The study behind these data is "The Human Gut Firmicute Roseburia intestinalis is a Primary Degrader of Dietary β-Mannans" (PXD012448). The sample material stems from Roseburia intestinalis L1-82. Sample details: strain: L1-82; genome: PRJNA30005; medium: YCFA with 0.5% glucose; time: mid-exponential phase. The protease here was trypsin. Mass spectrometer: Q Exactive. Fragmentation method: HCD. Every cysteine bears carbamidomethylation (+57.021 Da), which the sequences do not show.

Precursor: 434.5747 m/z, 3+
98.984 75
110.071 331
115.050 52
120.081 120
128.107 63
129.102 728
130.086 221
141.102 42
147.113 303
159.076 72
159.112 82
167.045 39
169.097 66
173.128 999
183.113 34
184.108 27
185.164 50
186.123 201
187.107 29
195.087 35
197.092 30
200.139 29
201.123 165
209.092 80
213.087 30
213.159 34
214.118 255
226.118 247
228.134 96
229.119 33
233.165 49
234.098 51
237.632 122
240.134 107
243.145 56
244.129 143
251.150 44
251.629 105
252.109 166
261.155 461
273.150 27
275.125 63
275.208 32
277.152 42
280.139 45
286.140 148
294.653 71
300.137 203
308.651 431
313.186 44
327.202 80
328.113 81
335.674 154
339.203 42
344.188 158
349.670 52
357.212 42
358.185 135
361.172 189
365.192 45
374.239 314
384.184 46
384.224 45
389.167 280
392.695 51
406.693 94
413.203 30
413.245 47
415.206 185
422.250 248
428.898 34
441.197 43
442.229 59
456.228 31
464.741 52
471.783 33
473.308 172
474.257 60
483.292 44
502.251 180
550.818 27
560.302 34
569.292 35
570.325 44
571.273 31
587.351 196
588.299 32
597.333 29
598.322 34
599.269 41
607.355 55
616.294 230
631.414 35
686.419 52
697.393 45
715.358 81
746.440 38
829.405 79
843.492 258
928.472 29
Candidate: GGHHLNVNVLNK (99%)
Modifications: none
Elemental formula: C56H92N20O16
Theoretical neutral mass: 1300.7000 Da
Mass error: +1.7 ppm
Explained intensity: 60%
Protein match: Formate acetyltransferase (pflB, C7G8N9)
Organism: Roseburia intestinalis
Precursor neutral mass: 1300.702 Da
Annotation: immonium H = 110.071; b2 = 115.050; y1-H2O = 129.102; y1-NH3 = 130.086; y1 = 147.113; int. VL-CO = 185.164; int. NV-CO = 186.123; b4^2 = 195.087; int. LN-CO = 200.139; int. VL = 213.159; int. NV = 214.118; int. LN = 228.134; b3-H2O = 234.098; y2-H2O = 243.145; y2-NH3 = 244.129; int. HL = 251.150; b5^2 = 251.629; b3 = 252.109; y2 = 261.155; int. HH = 275.125; b6-NH3^2 = 300.137; b6^2 = 308.651; int. VNV = 313.186; int. LNV = 327.202; b7-NH3^2 = 349.670; y3-NH3 = 357.212; b7^2 = 358.185; a4 = 361.172; int. HLN = 365.192; y3 = 374.239; b4 = 389.167; b8-NH3^2 = 406.693; b8^2 = 415.206; p-NH3^3 = 428.898; b9-NH3^2 = 456.228; b9^2 = 464.741; y4 = 473.308; a5 = 474.257; b5 = 502.251; y5-NH3 = 570.325; y5 = 587.351; a6 = 588.299; b6-NH3 = 599.269; b6 = 616.294; y6 = 686.419; b7 = 715.358; b8 = 829.405; b9 = 928.472